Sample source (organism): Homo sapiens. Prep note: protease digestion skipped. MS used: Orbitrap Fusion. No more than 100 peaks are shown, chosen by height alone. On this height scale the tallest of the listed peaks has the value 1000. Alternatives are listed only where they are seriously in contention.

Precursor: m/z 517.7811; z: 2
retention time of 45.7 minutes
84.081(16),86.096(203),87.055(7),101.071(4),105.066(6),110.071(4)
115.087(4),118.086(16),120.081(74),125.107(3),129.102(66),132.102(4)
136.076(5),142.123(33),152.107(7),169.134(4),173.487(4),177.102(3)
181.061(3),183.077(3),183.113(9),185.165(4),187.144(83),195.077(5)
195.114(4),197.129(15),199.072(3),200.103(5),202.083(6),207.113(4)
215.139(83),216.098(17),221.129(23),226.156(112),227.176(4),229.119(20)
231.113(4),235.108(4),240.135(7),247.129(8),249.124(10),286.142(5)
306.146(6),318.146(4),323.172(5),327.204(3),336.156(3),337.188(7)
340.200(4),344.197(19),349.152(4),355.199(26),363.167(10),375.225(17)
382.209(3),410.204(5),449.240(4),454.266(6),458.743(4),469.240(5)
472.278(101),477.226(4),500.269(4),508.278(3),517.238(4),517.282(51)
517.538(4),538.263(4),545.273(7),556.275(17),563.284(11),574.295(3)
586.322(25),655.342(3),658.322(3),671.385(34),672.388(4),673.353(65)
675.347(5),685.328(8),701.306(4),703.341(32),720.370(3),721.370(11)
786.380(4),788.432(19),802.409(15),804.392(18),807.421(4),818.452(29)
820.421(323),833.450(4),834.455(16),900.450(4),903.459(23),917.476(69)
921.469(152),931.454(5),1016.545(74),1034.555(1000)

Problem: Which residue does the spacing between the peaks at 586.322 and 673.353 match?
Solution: A residue mass of 87.032, that of serine (S), matches the observed gap of 87.031.

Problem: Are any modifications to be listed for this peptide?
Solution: No modification to report.

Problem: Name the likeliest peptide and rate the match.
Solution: ITFSNPKEV (confident)

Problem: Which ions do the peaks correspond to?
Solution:
m/z 118.09: y1 +V
m/z 247.13: y2 +E
m/z 375.23: y3 +K
m/z 472.28: y4 +P
m/z 586.32: y5 +N
m/z 673.35: y6 +S
m/z 820.42: y7 +F
m/z 921.47: y8 +T
m/z 215.14: b2 +IT
m/z 449.24: b4 +FS
m/z 563.28: b5 +N
m/z 788.43: b7 +PK
m/z 917.48: b8 +E
m/z 229.12: y2-18
m/z 454.27: y4-18
m/z 655.34: y6-18
m/z 802.41: y7-18
m/z 903.46: y8-18
m/z 197.13: b2-18
m/z 344.20: b3-18
m/z 545.27: b5-18
m/z 900.45: b8-17
m/z 187.14: a2
m/z 1034.56: parent
m/z 202.08: int SN
m/z 207.11: int FS-28
m/z 221.13: int TF-28
m/z 226.16: int PK
m/z 231.11: int TF-18
m/z 235.11: int FS
m/z 249.12: int TF
m/z 318.15: int TFS-18
m/z 336.16: int TFS
m/z 337.19: int PKE-18
m/z 340.20: int NPK
m/z 349.15: int FSN
m/z 355.20: int PKE
m/z 469.24: int NPKE
m/z 84.08: imm K-17
m/z 86.10: imm L/I
m/z 87.06: imm N
m/z 120.08: imm F

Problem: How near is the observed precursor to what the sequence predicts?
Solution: A theoretical m/z of 517.7795 puts the error at +3.1 ppm.